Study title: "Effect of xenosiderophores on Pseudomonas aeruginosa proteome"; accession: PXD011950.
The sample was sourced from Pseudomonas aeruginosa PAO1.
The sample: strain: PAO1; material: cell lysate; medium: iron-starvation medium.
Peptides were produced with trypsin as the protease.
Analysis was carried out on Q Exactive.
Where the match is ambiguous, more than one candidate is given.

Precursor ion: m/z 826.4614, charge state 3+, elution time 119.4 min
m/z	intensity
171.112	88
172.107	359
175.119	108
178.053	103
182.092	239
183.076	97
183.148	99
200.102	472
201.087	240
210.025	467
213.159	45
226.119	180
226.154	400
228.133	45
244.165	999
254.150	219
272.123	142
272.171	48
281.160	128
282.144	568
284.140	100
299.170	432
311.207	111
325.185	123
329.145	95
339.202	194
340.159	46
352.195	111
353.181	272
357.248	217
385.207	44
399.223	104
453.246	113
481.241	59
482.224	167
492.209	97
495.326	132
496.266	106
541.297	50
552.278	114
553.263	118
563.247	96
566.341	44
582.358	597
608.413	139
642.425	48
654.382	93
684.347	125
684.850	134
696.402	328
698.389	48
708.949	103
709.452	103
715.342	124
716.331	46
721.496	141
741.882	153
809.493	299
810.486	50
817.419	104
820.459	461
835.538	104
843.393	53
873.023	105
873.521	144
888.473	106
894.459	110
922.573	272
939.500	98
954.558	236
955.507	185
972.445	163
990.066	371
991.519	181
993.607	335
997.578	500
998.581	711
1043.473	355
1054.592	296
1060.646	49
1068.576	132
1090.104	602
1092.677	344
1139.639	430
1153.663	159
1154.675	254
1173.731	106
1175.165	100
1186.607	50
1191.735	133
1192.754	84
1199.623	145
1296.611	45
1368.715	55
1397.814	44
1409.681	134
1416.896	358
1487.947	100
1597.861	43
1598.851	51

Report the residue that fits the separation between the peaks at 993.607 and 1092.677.
For a gap of 99.070, the match is valine (V), with residue mass 99.068.

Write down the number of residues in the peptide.
24 residues long.

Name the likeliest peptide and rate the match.
QAVAEAYQEAPKVVALLNPGALPK, 0.99

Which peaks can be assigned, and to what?
internal AV 171.112 | a2 172.107 | b2-H2O 182.092 | b2-NH3 183.076 | b2 200.102 | internal AE 201.087 | internal PGA 226.119 | y2-H2O 226.154 | internal LN 228.133 | y2 244.165 | internal AEA 272.123 | b3-H2O 281.160 | b3-NH3 282.144 | b3 299.170 | internal LNP 325.185 | internal QEA 329.145 | internal PGAL 339.202 | internal NPGA 340.159 | b4-H2O 352.195 | b4-NH3 353.181 | y3 357.248 | b5-H2O 481.241 | b5-NH3 482.224 | internal EAYQ 492.209 | internal PKVVA 495.326 | b6-H2O 552.278 | b6-NH3 553.263 | y6 582.358 | internal PKVVAL 608.413 | b13-H2O++ 684.347 | b13-NH3++ 684.850 | y7 696.402 | y14++ 708.949 | y14++ M+1 709.452 | b7-H2O 715.342 | b7-NH3 716.331 | y8 809.493 | precursor-H2O+++ 820.459 | b8-H2O 843.393 | y17++ 873.023 | y17++ M+1 873.521 | y9 922.573 | b18-H2O++ 939.500 | y18++ 954.558 | b9-H2O 972.445 | y19++ 990.066 | y10 993.607 | b10-H2O 1043.473 | y20++ 1054.592 | y21++ 1090.104 | y11 1092.677 | y22++ 1139.639 | y23++ 1175.165 | y12 1191.735 | y14 1416.896 | y15 1487.947

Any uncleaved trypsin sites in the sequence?
Cleavage did not occur after K12; the total is 1.